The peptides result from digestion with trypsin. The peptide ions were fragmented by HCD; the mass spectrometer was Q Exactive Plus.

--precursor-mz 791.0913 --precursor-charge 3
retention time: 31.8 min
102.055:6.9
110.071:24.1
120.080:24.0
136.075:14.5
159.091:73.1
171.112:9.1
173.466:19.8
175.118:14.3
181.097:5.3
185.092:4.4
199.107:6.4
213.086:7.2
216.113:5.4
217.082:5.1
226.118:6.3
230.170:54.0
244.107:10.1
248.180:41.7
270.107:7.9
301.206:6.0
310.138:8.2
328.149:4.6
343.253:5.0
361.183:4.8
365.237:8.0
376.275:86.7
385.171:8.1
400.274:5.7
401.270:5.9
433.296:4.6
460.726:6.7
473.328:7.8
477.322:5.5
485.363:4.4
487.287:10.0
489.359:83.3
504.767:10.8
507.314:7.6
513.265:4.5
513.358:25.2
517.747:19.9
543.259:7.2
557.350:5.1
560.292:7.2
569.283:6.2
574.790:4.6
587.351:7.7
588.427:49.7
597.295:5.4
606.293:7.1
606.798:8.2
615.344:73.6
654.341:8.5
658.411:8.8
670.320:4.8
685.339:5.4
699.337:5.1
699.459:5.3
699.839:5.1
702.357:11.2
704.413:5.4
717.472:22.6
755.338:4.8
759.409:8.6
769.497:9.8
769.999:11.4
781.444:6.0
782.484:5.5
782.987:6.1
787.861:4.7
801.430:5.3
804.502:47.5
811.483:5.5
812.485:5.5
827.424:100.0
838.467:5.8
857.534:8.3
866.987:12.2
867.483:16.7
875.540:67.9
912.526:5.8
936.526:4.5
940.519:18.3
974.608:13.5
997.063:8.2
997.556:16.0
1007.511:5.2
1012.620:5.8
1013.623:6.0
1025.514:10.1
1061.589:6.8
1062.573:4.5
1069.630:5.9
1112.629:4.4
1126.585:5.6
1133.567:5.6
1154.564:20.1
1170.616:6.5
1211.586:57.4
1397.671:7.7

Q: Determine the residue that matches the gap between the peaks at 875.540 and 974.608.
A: They sit 99.068 apart, and that matches valine (V) (residue mass 99.068).

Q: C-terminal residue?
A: K (lysine).

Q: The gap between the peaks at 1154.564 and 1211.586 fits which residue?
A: Gap 57.022: glycine (G), residue mass 57.021.

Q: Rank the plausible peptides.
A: (+229.16)-AWQPDPTEGWVASEVIK(+229.16) (99%)

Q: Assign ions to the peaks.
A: 827.424 = b5, 376.275 = y1, 489.359 = y2, 615.344 = b3, 159.091 = immonium W, 875.540 = y6, 1211.586 = b9, 230.170 = intact tag, 588.427 = y3, 804.502 = y5, 717.472 = y4, 1154.564 = b8, 974.608 = y7, 244.107 = int(GW), 1025.514 = b7, 487.287 = b2, 171.112 = int(VA), 857.534 = y6-H2O, 310.138 = int(PDP), 385.171 = int(PTEG), 587.351 = a3, 1397.671 = b10, 213.086 = int(PD), 102.055 = immonium E, 199.107 = int(PT), 226.118 = int(QP), 301.206 = b1, 216.113 = int(GW-CO), 699.459 = y4-H2O, 181.097 = int(PT-H2O), 1007.511 = b7-H2O, 217.082 = int(SE), 670.320 = int(PTEGWV), 328.149 = int(PTE), 185.092 = int(PD-CO)

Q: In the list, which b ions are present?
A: b1, b2, b3, b5, b7, b8, b9 and b10.

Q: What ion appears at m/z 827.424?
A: Ion: b5. m/z: 827.424. Corresponds to the first 5 residues (AWQPD), charge 1+.

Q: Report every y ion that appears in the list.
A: y1, y2, y3, y4, y5, y6 and y7.